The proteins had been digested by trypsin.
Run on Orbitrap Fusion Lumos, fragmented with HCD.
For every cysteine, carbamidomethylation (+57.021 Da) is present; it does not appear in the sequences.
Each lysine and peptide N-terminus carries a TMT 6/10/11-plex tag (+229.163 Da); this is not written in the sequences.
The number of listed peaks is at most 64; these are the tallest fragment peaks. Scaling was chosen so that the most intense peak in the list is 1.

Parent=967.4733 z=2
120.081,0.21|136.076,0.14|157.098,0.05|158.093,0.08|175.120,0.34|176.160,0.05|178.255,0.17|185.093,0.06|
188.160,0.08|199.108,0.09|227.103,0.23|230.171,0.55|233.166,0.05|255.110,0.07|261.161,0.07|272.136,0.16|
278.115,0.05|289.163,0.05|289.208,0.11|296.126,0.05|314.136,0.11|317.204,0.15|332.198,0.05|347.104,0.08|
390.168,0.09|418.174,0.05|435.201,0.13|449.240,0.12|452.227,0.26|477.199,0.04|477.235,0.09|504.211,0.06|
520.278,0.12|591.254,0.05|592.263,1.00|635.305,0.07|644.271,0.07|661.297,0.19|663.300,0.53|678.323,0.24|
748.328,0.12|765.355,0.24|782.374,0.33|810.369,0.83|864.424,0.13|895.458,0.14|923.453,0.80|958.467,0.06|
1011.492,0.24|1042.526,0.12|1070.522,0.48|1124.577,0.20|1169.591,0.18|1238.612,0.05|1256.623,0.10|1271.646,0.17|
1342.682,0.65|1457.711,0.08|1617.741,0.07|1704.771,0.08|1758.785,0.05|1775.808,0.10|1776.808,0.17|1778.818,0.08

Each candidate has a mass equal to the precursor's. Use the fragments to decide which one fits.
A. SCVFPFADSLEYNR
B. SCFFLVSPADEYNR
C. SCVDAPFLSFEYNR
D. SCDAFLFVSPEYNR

D, namely SCDAFLFVSPEYNR.

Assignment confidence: confident, 99%
Explained peaks: 120.081 -> Imm-F; 136.076 -> Imm-Y; 157.098 -> internal SP-CO; 158.093 -> y1-NH3; 175.120 -> y1; 185.093 -> internal SP; 199.108 -> internal PE-CO; 227.103 -> internal PE; 230.171 -> tag ion; 233.166 -> internal FL-CO; 261.161 -> internal FL; 272.136 -> y2-NH3; 278.115 -> internal YN; 289.163 -> y2; 289.208 -> a1; 296.126 -> internal SPE-H2O; 314.136 -> internal SPE; 317.204 -> b1; 332.198 -> internal AFL; 347.104 -> internal CDA; 390.168 -> internal PEY; 435.201 -> y3-NH3; 449.240 -> a2; 452.227 -> y3; 477.199 -> internal SPEY; 477.235 -> b2; 504.211 -> internal PEYN; 592.263 -> b3; 635.305 -> a4; 661.297 -> y5-NH3; 663.300 -> b4; 678.323 -> y5; 748.328 -> y6-NH3; 765.355 -> y6; 782.374 -> a5; 810.369 -> b5; 864.424 -> y7; 895.458 -> a6; 923.453 -> b6; 958.467 -> precursor-H2O²⁺; 1011.492 -> y8; 1042.526 -> a7; 1070.522 -> b7; 1124.577 -> y9; 1169.591 -> b8; 1238.612 -> b9-H2O; 1256.623 -> b9; 1271.646 -> y10; 1342.682 -> y11; 1457.711 -> y12; 1617.741 -> y13